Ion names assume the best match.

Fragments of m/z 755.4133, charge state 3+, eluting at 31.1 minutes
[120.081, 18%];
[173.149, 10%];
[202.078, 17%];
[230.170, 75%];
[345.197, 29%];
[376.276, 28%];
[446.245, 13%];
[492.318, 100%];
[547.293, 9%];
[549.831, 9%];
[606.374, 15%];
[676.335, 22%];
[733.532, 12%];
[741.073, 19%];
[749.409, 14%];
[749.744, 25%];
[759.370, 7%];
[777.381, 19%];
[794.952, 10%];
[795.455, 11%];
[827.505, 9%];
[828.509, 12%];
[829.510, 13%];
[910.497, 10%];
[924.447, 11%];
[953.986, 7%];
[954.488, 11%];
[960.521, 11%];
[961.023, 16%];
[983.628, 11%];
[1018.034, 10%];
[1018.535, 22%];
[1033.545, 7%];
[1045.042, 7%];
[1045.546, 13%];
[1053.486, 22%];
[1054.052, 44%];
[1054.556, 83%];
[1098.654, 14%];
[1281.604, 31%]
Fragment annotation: 376.276 is y1 +K[TMT6plex], 733.532 is y2 +K[TMT6plex], 983.628 is y4 +SY, 492.318 is y4++, 1098.654 is y5 +D, 549.831 is y5++, 606.374 is y6++ +L, 794.952 is y9++ +TFE, 960.521 is y12++ +TTE, 345.197 is b1 +[TMT6plex]-D, 446.245 is b2 +T, 547.293 is b3 +T, 676.335 is b4 +E, 777.381 is b5 +T, 924.447 is b6 +F, 1053.486 is b7 +E, 1281.604 is b9 +LD, 759.370 is b5-H2O, 749.409 is precursor-H2O+++, 749.744 is precursor-NH3+++, 120.081 is F immonium, 230.170 is cleaved tag, 795.455 is y9++ isotope, 961.023 is y12++ isotope
Putative peptide: [TMT6plex]-DTTETFELDSYK[TMT6plex]K[TMT6plex] (prob. 99%)
Molecular formula: C93[13C]12H165N18[15N]3O33 | Calculated mass: 2263.2192 Da | Mass error: -0.5 ppm | Explained intensity: 64% | Bond coverage: 11 of 12 | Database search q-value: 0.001 | Source protein: 3-isopropylmalate dehydratase small subunit (leuD, A0AAD1DV09) | Residues: 154-166 | Order taken from the database: S10-Y11

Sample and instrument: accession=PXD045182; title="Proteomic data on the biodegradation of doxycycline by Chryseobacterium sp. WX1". Species: Chryseobacterium sp. P567. Sample conditions: strain: WX1; material: cells; time: 24 h; medium: doxycycline degradation medium. The protease here was trypsin. Instrument = Orbitrap Exploris 480; fragmentation = HCD.